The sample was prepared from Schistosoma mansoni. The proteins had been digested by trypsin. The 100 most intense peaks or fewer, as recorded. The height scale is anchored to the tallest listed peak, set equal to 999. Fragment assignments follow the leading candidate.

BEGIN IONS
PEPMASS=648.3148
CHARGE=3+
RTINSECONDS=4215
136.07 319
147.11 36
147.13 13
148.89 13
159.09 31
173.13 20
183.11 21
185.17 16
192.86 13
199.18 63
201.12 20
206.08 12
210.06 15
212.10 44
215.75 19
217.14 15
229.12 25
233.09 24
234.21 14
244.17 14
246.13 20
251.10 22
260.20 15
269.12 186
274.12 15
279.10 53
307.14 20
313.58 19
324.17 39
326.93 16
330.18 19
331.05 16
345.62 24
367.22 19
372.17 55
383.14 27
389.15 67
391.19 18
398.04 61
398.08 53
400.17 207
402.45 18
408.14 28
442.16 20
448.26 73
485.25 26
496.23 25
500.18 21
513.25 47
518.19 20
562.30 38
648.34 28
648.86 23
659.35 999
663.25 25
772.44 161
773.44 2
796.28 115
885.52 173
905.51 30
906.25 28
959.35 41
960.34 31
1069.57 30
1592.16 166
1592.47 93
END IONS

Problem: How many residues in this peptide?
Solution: 16 residues.

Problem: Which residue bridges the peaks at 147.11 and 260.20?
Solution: The observed gap, 113.09, agrees with the residue mass of leucine or isoleucine (L/I), 113.08.

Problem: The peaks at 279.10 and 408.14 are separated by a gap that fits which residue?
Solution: Between the peaks lies a gap of 129.04, matching glutamate (E), for which the residue mass is 129.04.

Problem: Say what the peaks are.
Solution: 136.07 [imm Y]; 147.11 [y1]; 201.12 [int LD-28]; 212.10 [int PN]; 229.12 [int LD]; 246.13 [int C(+57.02)L-28]; 251.10 [a2]; 260.20 [y2]; 269.12 [int PNG]; 274.12 [int C(+57.02)L]; 279.10 [b2]; 330.18 [y6^2]; 389.15 [int C(+57.02)LD]; 400.17 [int PNGM]; 408.14 [b3]; 448.26 [y4]; 513.25 [int PNGMI]; 518.19 [int DEC(+57.02)L]; 562.30 [y5]; 659.35 [y6]; 663.25 [b5-18]; 772.44 [y7]; 773.44 [y7 iso1]; 796.28 [b6]; 885.52 [y8]; 959.35 [b7]

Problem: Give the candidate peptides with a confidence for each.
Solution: YDEC(+57.02)LDYVLIPNGMIK 99%

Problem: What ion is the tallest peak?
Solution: Identity of m/z 659.35: y6 - the last 6 residues (PNGMIK), charge 1+.

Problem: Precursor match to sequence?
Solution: The deviation from the calculated m/z of 648.3145 is +0.5 ppm.

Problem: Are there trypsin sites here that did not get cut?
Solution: The peptide contains none.